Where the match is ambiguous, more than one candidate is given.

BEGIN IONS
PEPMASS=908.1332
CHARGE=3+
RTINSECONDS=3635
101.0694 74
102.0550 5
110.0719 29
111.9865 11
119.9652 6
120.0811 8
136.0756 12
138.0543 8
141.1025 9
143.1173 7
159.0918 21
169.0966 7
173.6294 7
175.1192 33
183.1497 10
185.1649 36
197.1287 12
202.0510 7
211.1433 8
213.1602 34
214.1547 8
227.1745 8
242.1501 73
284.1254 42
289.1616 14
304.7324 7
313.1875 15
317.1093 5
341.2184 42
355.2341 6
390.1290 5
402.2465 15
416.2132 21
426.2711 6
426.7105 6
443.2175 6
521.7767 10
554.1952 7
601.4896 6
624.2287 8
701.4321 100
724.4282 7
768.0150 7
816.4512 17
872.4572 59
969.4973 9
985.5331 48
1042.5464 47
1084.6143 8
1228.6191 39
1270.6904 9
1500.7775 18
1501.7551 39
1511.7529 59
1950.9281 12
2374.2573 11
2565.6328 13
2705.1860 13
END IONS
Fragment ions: 175.1192 = y1+, 289.1616 = y3+, 402.2465 = y4+, 872.4572 = y9+, 1084.6143 = y11+, 242.1501 = b3+, 355.2341 = b4+, 426.2711 = b5+, 101.0694 = a2+, 214.1547 = a3+, 102.0550 = Imm-E, 110.0719 = Imm-H
Possible peptides:
1) GALLALGDLHATM[Oxidation]GDGEVIGNGIEIGGR [0.90]
Formula: C115H192N34O40S | Calculated mass: 2721.3756 Da | Share of listed intensity explained: 28% | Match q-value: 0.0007 | From protein: Acetamidase/formamidase (TPE_1008, S6A8A8) | Position in protein: 170-197 | Measured neutral mass: 2721.378 Da | Order not shown by the fragments: G1-L3, L6-E17, V18-I19, G20-E24

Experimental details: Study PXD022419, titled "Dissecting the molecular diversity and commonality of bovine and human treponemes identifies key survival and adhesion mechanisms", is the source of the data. Sample conditions: organism: Treponema pedis; material: cell pellet. The peptides come from proteins digested with trypsin. MS used: Q Exactive.